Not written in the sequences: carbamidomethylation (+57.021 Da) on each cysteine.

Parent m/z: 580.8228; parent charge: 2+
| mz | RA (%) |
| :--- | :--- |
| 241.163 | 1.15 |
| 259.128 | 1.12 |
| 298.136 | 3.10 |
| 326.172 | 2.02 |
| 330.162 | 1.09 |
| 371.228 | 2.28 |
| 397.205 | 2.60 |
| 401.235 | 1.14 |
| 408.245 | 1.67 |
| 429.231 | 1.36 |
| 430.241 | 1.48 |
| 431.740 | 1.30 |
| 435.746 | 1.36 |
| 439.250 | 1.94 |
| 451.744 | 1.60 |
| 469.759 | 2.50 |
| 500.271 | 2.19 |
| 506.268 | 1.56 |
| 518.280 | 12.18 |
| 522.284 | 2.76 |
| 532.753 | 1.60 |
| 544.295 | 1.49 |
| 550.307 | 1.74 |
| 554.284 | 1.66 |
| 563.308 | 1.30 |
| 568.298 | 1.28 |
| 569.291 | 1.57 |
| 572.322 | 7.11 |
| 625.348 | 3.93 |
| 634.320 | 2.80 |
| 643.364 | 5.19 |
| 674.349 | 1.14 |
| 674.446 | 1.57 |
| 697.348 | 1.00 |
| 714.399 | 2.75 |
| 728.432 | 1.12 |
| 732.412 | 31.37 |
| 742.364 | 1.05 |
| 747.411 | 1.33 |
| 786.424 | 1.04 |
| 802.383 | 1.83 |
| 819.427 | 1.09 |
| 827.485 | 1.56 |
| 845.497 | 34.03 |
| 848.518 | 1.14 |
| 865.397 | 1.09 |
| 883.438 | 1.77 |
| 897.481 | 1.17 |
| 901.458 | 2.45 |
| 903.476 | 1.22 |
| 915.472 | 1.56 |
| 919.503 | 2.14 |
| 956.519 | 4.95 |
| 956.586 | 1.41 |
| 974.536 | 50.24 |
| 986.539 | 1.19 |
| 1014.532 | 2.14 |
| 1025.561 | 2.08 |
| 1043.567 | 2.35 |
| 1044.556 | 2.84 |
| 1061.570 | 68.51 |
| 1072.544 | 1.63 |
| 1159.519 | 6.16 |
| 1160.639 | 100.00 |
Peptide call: VSELK[+86.0368]EELK, 0.90
Mods: hydroxyisobutyrylation on K5
Molecular formula: C51H89N11O19
Precursor mass error: -2.2 ppm
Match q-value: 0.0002
Neutral mass: 1159.631 Da
Labelled peaks:
| m/z | ion |
|---|---|
| 518.280 | y4 |
| 732.412 | y5 |
| 845.497 | y6 |
| 974.536 | y7 |
| 1061.570 | y8 |
| 429.231 | b4 |
| 643.364 | b5 |
| 1014.532 | b8 |
| 371.228 | y3-H2O |
| 500.271 | y4-H2O |
| 714.399 | y5-H2O |
| 827.485 | y6-H2O |
| 956.519 | y7-H2O |
| 1043.567 | y8-H2O |
| 522.284 | y8-H2O++ |
| 298.136 | b3-H2O |
| 625.348 | b5-H2O |
| 883.438 | b7-H2O |
| 986.539 | a8 |
| 1160.639 | p |
| 544.295 | internal SELK[+86.0368] |

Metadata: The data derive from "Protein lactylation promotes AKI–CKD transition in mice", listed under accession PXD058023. Species sampled: Mus musculus. Sample details: material: kidney. Cleaved with trypsin. Note that the instrument was timsTOF Pro. Charge deconvolution was applied to those fragments whose charge was readable.